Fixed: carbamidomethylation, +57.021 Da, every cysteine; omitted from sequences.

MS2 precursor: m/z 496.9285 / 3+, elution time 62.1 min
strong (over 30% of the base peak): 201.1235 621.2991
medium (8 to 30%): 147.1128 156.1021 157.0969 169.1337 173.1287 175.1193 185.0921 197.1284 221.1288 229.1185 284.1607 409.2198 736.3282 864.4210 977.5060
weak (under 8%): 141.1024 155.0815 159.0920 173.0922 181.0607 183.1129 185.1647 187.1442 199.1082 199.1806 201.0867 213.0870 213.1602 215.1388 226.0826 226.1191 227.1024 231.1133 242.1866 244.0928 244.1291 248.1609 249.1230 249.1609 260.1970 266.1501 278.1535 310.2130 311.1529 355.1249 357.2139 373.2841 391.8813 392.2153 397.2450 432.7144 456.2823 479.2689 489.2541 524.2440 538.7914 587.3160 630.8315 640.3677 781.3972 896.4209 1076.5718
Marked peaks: 175.1193: y1, 409.2198: y3, 524.2440: y4, 621.2991: y5, 311.1529: y5^2+, 736.3282: y6, 864.4210: y7, 432.7144: y7^2+, 977.5060: y8, 489.2541: y8^2+, 1076.5718: y9, 538.7914: y9^2+, 587.3160: y10^2+, 391.8813: y10^3+, 630.8315: y11^2+, 229.1185: b2, 201.1235: a2, 157.0969: int(SP-CO), 169.1337: int(PV-CO), 185.0921: int(SP), 185.1647: int(VL-CO), 197.1284: int(PV), 213.0870: int(DP), 213.1602: int(VL), 242.1866: int(LK), 244.1291: int(KD), 266.1501: int(SPV-H2O), 284.1607: int(SPV), 310.2130: int(PVL), 357.2139: int(LKD), 397.2450: int(ISPV), 456.2823: int(VLKD)
Rank 1: DISPVLKDPDSFR
Estimated confidence: 0.99
Mods: none
Mass error: +1.1 ppm
Bonds covered: 10 of 12
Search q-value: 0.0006
Source protein: Adenine phosphoribosyltransferase (APRT, F6RHD5)
Position in protein: 32-44
Neutral mass: 1487.764 Da

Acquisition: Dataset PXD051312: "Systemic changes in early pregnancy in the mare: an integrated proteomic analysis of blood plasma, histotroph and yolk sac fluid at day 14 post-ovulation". The sample was prepared from Equus caballus. The sample was digested using trypsin. The spectra were recorded with HCD fragmentation.